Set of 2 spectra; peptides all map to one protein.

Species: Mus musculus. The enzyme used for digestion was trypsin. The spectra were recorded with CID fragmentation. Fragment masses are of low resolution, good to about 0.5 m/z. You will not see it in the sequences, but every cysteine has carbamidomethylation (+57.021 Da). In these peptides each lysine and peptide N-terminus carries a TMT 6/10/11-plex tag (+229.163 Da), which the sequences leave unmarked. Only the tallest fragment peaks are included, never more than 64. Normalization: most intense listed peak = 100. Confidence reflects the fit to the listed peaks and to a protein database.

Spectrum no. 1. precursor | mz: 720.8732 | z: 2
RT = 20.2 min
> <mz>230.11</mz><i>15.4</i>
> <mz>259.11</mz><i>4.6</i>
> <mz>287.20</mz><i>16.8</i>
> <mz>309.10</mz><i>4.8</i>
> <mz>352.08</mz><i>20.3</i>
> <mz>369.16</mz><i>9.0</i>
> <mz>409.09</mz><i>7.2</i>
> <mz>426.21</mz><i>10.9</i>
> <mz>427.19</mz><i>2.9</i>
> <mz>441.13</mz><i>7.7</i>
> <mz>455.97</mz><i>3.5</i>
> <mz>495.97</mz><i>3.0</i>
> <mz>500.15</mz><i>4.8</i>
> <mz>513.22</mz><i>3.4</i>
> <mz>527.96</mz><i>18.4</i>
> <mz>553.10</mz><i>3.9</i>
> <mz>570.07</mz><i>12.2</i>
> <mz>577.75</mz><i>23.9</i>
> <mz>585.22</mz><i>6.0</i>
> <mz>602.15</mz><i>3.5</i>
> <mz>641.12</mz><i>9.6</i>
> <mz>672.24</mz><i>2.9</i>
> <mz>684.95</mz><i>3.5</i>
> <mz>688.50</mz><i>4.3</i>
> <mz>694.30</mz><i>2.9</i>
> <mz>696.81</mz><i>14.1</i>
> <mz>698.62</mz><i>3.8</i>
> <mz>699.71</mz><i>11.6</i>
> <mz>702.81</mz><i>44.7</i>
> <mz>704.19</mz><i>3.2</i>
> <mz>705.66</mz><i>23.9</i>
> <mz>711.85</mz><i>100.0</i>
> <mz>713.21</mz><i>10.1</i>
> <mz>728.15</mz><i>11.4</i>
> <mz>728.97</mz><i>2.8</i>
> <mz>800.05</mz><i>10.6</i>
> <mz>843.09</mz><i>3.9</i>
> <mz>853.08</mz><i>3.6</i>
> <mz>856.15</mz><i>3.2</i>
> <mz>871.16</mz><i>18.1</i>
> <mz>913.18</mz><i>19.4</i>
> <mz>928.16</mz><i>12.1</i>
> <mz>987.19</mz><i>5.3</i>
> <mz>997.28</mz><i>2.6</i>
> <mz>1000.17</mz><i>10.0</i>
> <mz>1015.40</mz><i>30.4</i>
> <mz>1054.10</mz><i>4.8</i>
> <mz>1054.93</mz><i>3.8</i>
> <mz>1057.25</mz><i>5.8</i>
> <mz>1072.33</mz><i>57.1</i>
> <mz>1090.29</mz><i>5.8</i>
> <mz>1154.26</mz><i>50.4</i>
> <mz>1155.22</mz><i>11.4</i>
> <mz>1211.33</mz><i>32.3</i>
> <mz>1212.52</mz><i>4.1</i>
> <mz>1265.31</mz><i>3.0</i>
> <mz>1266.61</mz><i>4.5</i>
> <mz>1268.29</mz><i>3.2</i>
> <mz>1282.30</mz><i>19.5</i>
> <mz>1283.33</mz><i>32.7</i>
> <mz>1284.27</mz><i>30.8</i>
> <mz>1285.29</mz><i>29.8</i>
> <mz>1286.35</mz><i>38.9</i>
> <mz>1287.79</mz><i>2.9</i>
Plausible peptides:
* GPGSGQSAGSGPPR [0.99]
Peak identities: 711.85 p-H2O++, 1072.33 b11, 1154.26 y13, 1015.40 b10, 577.75 y13++, 352.08 y3-NH3, 913.18 y10, 527.96 b4, 871.16 b8, 287.20 b1, 570.07 y6, 928.16 b9, 1155.22 y13 iso1, 728.15 y8, 426.21 y4, 800.05 b7, 713.21 b6, 1000.17 y11, 641.12 y7, 369.16 y3, 441.13 b3, 409.09 y4-NH3, 585.22 b5, 1057.25 y12, 987.19 a10, 500.15 a4, 259.11 a1, 553.10 y6-NH3, 853.08 b8-H2O, 513.22 y5, 856.15 y9, 495.97 y5-NH3, 427.19 y4 iso1, 728.97 y8 iso1, 997.28 b10-H2O

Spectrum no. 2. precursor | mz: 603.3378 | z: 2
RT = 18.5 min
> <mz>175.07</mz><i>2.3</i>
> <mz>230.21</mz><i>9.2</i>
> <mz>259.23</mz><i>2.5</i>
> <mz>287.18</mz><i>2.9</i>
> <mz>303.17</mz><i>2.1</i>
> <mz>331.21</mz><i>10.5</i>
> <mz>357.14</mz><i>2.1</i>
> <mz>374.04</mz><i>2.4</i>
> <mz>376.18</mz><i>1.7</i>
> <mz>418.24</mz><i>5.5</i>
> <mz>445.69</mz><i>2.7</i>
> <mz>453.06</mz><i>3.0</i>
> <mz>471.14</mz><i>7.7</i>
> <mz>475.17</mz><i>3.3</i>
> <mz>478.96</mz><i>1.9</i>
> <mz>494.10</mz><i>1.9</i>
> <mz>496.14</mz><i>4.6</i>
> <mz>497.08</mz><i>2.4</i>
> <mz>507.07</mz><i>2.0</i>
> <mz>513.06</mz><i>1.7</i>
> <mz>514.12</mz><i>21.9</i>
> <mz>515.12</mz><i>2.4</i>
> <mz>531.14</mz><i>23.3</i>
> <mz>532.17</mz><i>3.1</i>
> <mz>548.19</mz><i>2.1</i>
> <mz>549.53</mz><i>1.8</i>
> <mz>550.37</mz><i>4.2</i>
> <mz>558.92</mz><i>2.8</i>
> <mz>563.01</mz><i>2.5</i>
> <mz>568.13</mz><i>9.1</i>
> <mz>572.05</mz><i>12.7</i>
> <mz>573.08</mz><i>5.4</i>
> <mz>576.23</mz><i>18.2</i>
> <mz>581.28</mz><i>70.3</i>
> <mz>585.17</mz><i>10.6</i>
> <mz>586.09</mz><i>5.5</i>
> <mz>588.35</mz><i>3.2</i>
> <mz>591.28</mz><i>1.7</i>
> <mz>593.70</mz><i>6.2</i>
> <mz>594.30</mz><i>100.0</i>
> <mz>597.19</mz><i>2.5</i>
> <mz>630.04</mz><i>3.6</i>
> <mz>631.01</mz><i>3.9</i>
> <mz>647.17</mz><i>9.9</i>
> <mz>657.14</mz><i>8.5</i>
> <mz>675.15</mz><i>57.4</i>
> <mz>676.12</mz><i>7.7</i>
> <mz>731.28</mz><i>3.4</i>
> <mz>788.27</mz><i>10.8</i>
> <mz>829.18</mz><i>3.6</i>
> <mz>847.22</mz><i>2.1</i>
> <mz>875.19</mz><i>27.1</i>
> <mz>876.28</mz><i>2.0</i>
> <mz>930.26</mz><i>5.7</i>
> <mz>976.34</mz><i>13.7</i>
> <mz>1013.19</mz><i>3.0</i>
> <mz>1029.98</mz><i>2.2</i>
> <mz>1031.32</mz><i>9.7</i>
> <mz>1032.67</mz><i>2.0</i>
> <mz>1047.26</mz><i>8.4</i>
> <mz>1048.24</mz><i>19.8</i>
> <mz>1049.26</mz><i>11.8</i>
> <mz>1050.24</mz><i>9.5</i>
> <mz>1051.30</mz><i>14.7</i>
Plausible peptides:
* TSGTVPGTTR [0.99]
Peak identities: 594.30 p-H2O++, 675.15 b5, 875.19 y9, 531.14 y5, 514.12 y5-NH3, 576.23 b4, 788.27 y8, 331.21 b1, 647.17 a5, 1031.32 b9, 657.14 b5-H2O, 676.12 b5 iso1, 930.26 b8, 418.24 b2, 829.18 b7, 731.28 y7, 475.17 b3, 532.17 y5 iso1, 515.12 y5-NH3 iso1, 175.07 y1, 548.19 a4, 303.17 a1, 876.28 y9 iso1

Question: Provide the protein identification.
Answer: Menin (Men1, O88559).

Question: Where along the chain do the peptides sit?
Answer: GPGSGQSAGSGPPR (503-516), TSGTVPGTTR (518-527).

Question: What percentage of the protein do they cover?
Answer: They cover 24 of 611 residues (4%).